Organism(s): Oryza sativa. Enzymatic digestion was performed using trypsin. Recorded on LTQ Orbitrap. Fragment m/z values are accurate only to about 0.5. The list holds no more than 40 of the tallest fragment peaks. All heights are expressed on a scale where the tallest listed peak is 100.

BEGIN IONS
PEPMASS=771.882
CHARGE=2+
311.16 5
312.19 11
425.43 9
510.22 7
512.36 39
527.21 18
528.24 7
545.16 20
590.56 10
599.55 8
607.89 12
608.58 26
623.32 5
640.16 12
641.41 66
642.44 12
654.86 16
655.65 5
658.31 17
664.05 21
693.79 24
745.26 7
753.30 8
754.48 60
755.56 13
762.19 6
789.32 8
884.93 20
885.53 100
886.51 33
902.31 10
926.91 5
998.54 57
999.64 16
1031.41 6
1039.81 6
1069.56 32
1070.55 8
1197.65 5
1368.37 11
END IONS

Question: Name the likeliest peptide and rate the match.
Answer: SEEQAIMIESLHR [secure]

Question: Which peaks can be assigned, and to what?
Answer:
- 312.19: y_2
- 425.43: y_3
- 512.36: y_4
- 641.41: y_5
- 754.48: y_6
- 885.53: y_7
- 998.54: y_8
- 1069.56: y_9
- 1197.65: y_10
- 599.55: y_10^2+
- 664.05: y_11^2+
- 545.16: b_5
- 658.31: b_6
- 789.32: b_7
- 902.31: b_8
- 1031.41: b_9
- 623.32: y_5-H2O
- 590.56: y_10-H2O^2+
- 654.86: y_11-H2O^2+
- 527.21: b_5-H2O
- 640.16: b_6-H2O
- 642.44: y_5 M+1
- 755.56: y_6 M+1
- 886.51: y_7 M+1
- 999.64: y_8 M+1
- 1070.55: y_9 M+1

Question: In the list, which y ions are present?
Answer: y2, y3, y4, y5, y6, y7, y8, y9, y10 and y11.

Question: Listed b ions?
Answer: b5, b6, b7, b8 and b9.